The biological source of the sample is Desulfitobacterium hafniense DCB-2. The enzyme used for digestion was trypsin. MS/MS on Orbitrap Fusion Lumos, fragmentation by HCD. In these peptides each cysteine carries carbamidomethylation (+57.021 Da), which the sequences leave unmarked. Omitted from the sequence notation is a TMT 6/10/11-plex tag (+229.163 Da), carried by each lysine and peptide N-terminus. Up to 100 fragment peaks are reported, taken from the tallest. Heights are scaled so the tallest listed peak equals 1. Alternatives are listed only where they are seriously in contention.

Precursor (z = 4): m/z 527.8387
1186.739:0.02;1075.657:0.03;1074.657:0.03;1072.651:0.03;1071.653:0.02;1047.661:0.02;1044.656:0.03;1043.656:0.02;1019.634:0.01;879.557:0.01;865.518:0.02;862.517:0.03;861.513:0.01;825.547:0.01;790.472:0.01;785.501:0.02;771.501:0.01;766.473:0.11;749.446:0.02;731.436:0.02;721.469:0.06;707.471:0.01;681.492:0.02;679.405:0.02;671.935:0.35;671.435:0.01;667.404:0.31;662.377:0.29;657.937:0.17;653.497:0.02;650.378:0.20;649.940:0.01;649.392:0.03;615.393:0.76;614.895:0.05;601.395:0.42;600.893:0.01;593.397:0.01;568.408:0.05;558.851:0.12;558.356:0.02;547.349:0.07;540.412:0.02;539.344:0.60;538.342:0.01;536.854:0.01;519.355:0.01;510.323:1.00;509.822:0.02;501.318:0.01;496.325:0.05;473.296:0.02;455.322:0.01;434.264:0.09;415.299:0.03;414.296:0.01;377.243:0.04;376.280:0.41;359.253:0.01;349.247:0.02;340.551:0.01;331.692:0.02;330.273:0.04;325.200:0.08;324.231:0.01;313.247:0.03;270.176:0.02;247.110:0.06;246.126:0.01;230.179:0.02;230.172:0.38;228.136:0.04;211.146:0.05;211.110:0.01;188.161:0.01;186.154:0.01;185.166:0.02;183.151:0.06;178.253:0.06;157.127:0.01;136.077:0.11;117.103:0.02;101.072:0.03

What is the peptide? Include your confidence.
1) FGLDKPLIVQYK: 0.99

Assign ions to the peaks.
101.072 (immonium Q) | 136.077 (immonium Y) | 183.151 (int(PL-CO)) | 211.146 (int(PL)) | 228.136 (int(VQ)) | 230.172 (cleaved tag) | 270.176 (y2²⁺) | 324.231 (int(PLI)) | 349.247 (a1) | 359.253 (y1-NH3) | 376.280 (y1) | 377.243 (b1) | 434.264 (b2) | 455.322 (int(KP)) | 473.296 (int(DK)) | 501.318 (b5-H2O²⁺) | 510.323 (b5²⁺) | 519.355 (a3) | 539.344 (y2) | 547.349 (b3) | 558.851 (b6²⁺) | 568.408 (int(KPL)) | 615.393 (b7²⁺) | 649.392 (y3-H2O) | 650.378 (y3-NH3) | 662.377 (b4) | 667.404 (y3) | 671.935 (b8²⁺) | 681.492 (int(KPLI)) | 721.469 (b9²⁺) | 749.446 (y4-NH3) | 766.473 (y4) | 785.501 (b10²⁺) | 879.557 (y5) | 1019.634 (b5)